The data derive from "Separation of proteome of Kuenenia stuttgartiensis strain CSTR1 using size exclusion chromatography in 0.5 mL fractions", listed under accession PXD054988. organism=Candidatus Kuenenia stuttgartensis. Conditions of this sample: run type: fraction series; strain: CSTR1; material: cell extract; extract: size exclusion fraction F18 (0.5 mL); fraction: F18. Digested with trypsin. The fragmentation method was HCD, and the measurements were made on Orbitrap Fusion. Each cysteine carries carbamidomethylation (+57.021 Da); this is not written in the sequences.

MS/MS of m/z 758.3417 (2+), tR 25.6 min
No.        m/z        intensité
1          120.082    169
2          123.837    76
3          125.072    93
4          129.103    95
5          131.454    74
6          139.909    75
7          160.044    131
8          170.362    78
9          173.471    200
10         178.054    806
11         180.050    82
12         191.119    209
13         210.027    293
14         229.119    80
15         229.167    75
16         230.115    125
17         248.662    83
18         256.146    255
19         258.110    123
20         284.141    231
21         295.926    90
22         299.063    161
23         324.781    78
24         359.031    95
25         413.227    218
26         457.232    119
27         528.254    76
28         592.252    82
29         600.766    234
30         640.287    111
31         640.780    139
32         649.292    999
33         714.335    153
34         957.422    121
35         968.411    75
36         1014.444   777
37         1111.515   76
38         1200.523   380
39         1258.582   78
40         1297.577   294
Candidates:
  AFPWGNEWDHTR (99%)
Modified residues: none
Theoretical neutral mass: 1514.6691 Da
Share of listed intensity explained: 58%
Bond coverage: 7 of 11
Precursor neutral mass: 1514.669 Da
Residues the ladder does not order: A1-F2, N6-E7, H10-R12
Fragment matches: immonium F = 120.082 | a2 = 191.119 | internal-PW-CO = 256.146 | internal-PW = 284.141 | y3 = 413.227 | y4 = 528.254 | y9-NH3^2 = 592.252 | y9^2 = 600.766 | y10-H2O^2 = 640.287 | y10-NH3^2 = 640.780 | y10^2 = 649.292 | y5 = 714.335 | y7 = 957.422 | y8 = 1014.444 | y9 = 1200.523 | y10 = 1297.577